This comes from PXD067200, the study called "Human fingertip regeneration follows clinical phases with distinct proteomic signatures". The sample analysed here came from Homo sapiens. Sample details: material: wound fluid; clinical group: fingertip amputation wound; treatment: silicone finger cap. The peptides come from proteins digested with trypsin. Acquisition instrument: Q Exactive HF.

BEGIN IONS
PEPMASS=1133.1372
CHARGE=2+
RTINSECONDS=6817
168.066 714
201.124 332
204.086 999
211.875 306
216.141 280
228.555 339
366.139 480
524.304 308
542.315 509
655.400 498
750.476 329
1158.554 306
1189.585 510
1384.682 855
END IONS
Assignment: DLSLLILLPEDINGLEQLEK, low
Precursor neutral mass: 2264.260 Da
Fragment annotation:
201.124 → a_2
524.304 → b_5-H2O
542.315 → b_5
655.400 → b_6
750.476 → b_7-H2O
1384.682 → y_12